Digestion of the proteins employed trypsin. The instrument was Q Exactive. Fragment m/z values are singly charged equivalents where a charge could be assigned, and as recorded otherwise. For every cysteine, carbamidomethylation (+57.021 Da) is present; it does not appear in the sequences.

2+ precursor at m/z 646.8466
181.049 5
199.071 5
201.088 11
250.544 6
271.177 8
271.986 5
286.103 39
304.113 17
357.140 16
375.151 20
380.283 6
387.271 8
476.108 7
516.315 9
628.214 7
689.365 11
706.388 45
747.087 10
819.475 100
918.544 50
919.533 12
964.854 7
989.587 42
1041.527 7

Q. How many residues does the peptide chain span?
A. Residue count: 11.

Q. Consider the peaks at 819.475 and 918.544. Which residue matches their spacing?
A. The interval measures 99.069 and matches valine (V), residue mass 99.068.

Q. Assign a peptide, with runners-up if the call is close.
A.
1. SSEAVIW[Trp->Kynurenin]EVLR (high)

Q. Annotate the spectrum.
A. 201.088 [int(EA)], 271.177 [y2-NH3+], 286.103 [b3-H2O+], 304.113 [b3+], 357.140 [b4-H2O+], 375.151 [b4+], 387.271 [y3+], 516.315 [y4+], 689.365 [y5-NH3+], 706.388 [y5+], 819.475 [y6+], 918.544 [y7+], 989.587 [y8+]

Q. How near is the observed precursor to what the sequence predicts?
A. By calculation the m/z is 646.8459, which means an error of +1.1 ppm.

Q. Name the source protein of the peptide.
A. Melanoma-associated antigen D2 (MAGED2, Q9UNF1), residues 386 to 396.

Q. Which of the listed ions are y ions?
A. y3, y4, y5, y6, y7 and y8.